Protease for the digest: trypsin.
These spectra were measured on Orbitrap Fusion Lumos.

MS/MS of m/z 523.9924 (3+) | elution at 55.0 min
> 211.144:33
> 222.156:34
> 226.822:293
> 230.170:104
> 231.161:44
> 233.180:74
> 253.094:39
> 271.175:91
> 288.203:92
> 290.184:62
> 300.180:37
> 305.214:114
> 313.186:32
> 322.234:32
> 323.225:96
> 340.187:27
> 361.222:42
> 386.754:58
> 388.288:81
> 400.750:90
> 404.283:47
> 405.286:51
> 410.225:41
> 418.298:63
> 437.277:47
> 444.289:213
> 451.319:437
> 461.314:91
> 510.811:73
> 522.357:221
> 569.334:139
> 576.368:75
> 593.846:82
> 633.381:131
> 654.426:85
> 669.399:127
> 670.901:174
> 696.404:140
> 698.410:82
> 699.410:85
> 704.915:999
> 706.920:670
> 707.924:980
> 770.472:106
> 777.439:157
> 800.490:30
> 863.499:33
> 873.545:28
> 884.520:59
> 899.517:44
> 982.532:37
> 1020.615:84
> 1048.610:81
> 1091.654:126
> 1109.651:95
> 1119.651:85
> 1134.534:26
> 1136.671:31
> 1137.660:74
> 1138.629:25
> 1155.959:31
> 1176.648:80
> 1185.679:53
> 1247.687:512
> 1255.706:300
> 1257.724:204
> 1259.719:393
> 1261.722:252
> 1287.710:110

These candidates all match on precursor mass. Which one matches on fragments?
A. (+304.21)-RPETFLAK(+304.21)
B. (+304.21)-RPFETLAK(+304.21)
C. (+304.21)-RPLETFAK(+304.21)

Candidate C. Matched b and y ions per candidate: 7 for A, 7 for B and 11 for C.

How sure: 98%
Interpreted peaks: [(231.161, "b1++"), (271.175, "b2-NH3++"), (305.214, "intact tag"), (400.750, "b4++"), (451.319, "y1"), (461.314, "b1"), (522.357, "y2"), (654.426, "b3-NH3"), (770.472, "y4"), (800.490, "b4"), (884.520, "b5-NH3"), (899.517, "y5"), (1020.615, "a6"), (1048.610, "b6"), (1091.654, "a7"), (1109.651, "y7"), (1119.651, "b7")]